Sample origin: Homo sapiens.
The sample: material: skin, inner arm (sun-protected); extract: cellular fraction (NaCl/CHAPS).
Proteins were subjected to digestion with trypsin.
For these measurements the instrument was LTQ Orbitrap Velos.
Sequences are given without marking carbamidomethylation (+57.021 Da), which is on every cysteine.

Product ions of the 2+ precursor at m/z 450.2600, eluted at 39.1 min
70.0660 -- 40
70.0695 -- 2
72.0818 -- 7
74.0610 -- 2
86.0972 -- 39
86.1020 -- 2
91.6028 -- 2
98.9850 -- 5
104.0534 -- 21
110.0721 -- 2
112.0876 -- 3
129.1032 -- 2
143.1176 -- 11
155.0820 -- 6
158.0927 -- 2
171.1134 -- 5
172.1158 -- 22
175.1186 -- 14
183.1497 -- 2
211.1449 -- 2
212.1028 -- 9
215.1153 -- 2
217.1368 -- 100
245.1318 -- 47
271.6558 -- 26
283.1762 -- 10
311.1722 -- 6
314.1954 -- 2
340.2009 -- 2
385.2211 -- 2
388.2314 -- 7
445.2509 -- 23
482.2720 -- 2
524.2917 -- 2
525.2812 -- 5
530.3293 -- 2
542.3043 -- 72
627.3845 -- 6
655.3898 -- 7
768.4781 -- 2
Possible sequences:
  MLLPGGVGR, probability 0.99
Mods: none
Molecular formula: C39H70N12O10S
Monoisotopic mass: 898.5059 Da
Share of listed intensity explained: 85%
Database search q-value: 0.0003
Source protein: Olfactomedin-like protein 1 (OLFML1, Q6UWY5)
Residues: 250-258
Neutral mass: 898.505 Da
Order taken from the database: G6-G8
Assigned peaks:
mz,ion
70.0660,P immonium
72.0818,V immonium
86.0972,L/I immonium
104.0534,M immonium
112.0876,R-NH3 immonium
155.0820,internal PG
158.0927,y1-NH3
175.1186,y1
183.1497,internal LP-CO
211.1449,internal LP
212.1028,internal PGG
215.1153,y2-NH3
217.1368,a2
245.1318,b2
271.6558,y6^2
311.1722,internal PGGV
340.2009,b3-H2O
388.2314,y4
445.2509,y5
525.2812,y6-NH3
542.3043,y6
655.3898,y7
768.4781,y8